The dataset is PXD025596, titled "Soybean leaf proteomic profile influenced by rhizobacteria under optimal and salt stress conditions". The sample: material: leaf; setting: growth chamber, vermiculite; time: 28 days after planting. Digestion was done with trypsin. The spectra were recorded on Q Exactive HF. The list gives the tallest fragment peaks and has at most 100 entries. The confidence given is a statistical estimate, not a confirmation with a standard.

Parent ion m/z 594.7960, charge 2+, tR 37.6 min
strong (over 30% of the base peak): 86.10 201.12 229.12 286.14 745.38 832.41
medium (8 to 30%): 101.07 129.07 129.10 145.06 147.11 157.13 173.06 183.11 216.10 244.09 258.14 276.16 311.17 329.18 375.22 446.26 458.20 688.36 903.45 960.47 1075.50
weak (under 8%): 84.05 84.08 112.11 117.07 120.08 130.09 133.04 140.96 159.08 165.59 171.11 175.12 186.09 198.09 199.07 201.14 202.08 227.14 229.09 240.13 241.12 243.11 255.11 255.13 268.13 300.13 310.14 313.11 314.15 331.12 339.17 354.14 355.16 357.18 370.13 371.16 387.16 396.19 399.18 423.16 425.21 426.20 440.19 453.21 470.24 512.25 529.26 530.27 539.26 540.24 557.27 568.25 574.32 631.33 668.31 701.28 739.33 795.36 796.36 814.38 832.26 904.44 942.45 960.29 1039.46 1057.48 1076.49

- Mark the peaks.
  147.11 (y1), 276.16 (y2), 375.22 (y3), 446.26 (y4), 574.32 (y5), 631.33 (y6), 688.36 (y7), 745.38 (y8), 832.41 (y9), 903.45 (y10), 960.47 (y11), 1075.50 (y12), 229.12 (b2), 286.14 (b3), 357.18 (b4), 129.10 (y1-H2O), 130.09 (y1-NH3), 268.13 (b3-H2O), 339.17 (b4-H2O), 426.20 (b5-H2O), 540.24 (b7-H2O), 796.36 (b10-H2O), 201.12 (a2), 258.14 (a3), 329.18 (a4), 117.07 (internal SG-CO), 129.07 (internal GA), 145.06 (internal SG), 159.08 (internal AS), 171.11 (internal AV), 173.06 (internal DG), 186.09 (internal GQ), 198.09 (internal GAS-H2O), 202.08 (internal SGG), 216.10 (internal GAS), 243.11 (internal GGQ), 244.09 (internal DGA), 300.13 (internal GGGQ), 314.15 (internal GGQA), 331.12 (internal DGAS), 84.05 (imm. E-H2O), 84.08 (imm. K-NH3), 86.10 (imm. L/I), 101.07 (imm. Q)

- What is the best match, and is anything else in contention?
  LDGASGGGQAVEK
Certainty: very high, 99%

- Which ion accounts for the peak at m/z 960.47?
  m/z 960.47 represents y11, namely the last 11 residues (GASGGGQAVEK), charge 1+.

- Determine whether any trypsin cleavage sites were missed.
  Zero.